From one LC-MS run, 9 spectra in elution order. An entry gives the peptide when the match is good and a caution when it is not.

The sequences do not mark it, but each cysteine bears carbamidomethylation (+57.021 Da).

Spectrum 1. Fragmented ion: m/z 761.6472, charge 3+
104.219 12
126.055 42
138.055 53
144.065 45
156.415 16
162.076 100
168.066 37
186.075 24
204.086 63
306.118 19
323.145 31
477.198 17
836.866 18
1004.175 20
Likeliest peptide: none found

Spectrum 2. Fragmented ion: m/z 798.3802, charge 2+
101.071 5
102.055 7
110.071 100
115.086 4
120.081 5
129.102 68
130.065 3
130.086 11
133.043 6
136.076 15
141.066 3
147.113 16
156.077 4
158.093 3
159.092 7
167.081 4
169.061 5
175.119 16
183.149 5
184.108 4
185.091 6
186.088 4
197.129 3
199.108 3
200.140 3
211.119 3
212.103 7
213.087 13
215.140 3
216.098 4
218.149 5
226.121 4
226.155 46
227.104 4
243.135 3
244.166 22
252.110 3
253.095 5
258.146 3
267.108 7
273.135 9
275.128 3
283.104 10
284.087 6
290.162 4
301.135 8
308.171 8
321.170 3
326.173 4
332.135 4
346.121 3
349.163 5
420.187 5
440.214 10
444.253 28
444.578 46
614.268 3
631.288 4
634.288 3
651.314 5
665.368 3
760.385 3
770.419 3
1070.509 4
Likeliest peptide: unknown

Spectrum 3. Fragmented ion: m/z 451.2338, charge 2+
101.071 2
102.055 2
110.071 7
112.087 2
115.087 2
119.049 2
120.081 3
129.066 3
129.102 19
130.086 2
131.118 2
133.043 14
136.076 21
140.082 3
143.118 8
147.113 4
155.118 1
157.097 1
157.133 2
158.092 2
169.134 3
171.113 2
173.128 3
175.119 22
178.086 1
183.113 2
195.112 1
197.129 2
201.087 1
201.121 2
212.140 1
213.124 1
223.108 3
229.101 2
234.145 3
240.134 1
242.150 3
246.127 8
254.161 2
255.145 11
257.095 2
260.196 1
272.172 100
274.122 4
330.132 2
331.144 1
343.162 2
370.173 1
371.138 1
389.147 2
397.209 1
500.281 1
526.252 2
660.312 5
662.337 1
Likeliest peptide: AGLCIDPR [75%]
Peak assignments:
101.071 a2
112.087 immonium R-NH3
129.066 b2
133.043 immonium C(cam)
143.118 internal-GL-CO
158.092 y1-NH3
171.113 internal-GL
175.119 y1
242.150 b3
246.127 internal-LC-CO
254.161 y2-H2O
255.145 y2-NH3
272.172 y2
274.122 internal-LC
331.144 internal-GLC
370.173 y3-NH3
389.147 internal-CID
500.281 y4
660.312 y5

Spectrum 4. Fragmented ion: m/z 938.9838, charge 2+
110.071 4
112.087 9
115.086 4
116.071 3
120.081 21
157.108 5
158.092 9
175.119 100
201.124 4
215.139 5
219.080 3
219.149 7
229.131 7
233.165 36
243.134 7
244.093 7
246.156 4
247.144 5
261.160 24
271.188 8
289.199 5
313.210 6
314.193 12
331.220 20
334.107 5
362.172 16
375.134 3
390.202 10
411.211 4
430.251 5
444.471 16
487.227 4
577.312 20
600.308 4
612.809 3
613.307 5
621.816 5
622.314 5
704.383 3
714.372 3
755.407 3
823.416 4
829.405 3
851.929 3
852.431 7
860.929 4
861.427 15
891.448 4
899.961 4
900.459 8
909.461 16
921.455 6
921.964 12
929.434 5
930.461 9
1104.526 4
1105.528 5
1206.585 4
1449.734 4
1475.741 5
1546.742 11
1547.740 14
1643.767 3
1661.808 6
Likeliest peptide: FLELDTNRDEVVDRR [65%]
Peak assignments:
112.087 immonium R-NH3
120.081 immonium F
157.108 y1-H2O
158.092 y1-NH3
175.119 y1
215.139 internal-LE-CO
233.165 a2
243.134 internal-LE
261.160 b2
313.210 y2-H2O
314.193 y2-NH3
331.220 y2
390.202 b3
487.227 internal-DTNR
600.308 b5-H2O
621.816 y10-NH3(2+)
622.314 y10-NH3(2+) isotope
851.929 b14(2+)
930.461 prec-NH3(2+)
1104.526 b9
1105.528 b9 isotope
1546.742 b13
1547.740 b13 isotope

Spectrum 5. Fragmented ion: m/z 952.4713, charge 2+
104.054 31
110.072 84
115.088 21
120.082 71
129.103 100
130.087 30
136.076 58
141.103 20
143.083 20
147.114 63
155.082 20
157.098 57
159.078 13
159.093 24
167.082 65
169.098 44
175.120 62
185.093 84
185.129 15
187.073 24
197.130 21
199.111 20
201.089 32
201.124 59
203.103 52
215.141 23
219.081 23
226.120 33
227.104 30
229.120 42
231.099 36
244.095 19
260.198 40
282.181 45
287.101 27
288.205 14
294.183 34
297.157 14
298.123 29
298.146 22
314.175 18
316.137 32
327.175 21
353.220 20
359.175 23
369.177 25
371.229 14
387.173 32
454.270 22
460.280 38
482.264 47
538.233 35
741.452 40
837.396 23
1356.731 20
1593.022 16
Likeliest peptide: not identified

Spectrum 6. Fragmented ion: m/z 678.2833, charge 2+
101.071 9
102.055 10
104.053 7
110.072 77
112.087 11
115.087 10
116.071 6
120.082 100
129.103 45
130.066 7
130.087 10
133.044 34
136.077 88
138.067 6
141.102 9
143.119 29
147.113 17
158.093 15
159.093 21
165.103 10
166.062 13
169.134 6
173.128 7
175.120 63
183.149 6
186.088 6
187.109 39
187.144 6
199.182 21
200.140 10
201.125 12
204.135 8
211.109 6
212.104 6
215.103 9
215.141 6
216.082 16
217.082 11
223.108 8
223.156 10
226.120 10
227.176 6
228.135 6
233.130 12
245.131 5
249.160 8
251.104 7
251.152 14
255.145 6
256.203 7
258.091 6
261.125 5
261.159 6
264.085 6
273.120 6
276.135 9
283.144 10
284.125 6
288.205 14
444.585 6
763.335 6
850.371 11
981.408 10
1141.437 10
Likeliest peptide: DVCMSYFYDR [70%]
Peak assignments:
104.053 immonium M
112.087 immonium R-NH3
120.082 immonium F
133.044 immonium C(cam)
136.077 immonium Y
158.093 y1-NH3
175.120 y1
187.109 a2
215.103 b2
273.120 y2-NH3
763.335 y5
850.371 y6
981.408 y7
1141.437 y8

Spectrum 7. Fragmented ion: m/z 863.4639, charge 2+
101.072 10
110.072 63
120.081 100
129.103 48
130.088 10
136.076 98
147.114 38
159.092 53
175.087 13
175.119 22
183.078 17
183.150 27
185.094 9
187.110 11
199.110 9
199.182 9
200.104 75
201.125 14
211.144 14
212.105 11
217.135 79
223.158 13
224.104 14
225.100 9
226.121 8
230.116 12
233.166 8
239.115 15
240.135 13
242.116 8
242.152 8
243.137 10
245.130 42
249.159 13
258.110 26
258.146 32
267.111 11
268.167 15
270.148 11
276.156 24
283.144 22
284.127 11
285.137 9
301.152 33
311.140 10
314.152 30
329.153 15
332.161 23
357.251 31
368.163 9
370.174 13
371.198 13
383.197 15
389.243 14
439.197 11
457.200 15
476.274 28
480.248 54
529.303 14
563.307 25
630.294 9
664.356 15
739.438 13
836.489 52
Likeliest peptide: GSPFSVSVEPPIGDPLK [75%]
Peak assignments:
120.081 immonium F
129.103 y1-H2O
130.088 y1-NH3
147.114 y1
224.104 b3-H2O
242.116 b3
357.251 y3
529.303 y5
739.438 y7
836.489 y8

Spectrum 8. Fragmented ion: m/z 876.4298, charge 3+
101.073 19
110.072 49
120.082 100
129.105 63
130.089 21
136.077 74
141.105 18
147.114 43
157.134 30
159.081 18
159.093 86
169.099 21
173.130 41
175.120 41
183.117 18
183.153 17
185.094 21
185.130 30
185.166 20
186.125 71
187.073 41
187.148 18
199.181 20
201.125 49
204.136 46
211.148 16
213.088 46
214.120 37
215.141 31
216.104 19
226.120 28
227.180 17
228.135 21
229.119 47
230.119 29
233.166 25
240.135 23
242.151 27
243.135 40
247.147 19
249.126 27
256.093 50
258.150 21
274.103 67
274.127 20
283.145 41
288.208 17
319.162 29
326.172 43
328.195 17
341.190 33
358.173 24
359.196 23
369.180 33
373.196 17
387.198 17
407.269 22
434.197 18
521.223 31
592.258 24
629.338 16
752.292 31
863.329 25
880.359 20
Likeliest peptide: no confident match

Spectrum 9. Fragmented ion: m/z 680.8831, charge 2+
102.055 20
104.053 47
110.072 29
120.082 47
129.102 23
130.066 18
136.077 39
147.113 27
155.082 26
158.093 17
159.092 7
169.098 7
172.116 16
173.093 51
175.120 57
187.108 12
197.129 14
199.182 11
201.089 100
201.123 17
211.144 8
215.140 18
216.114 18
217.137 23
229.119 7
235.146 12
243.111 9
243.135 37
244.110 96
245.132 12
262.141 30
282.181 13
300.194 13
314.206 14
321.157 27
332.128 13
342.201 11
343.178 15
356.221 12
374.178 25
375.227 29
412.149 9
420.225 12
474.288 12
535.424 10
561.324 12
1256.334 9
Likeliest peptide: AEMLELLSVLDK [95%]
Peak assignments:
102.055 immonium E
104.053 immonium M
129.102 y1-H2O
147.113 y1
173.093 a2
201.089 b2
262.141 y2
282.181 internal-LSV-H2O
300.194 internal-LSV
314.206 internal-LLS
332.128 b3
356.221 internal-LEL
374.178 internal-EML
375.227 y3
474.288 y4
561.324 y5

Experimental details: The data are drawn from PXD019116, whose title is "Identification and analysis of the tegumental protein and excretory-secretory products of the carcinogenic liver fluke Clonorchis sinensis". The study covers Rattus norvegicus and Clonorchis sinensis. Proteins in urea lysis buffer were acetone precipitated, reduced, alkylated and trypsin digested, then desalted on Strata X SPE. NanoLC (EASY-nLC 1000, C18) coupled to an LTQ Orbitrap Elite, data-dependent top-20 HCD. Sample details: time: adult stage. Enzyme: trypsin. Instrument for these spectra: LTQ Orbitrap Elite.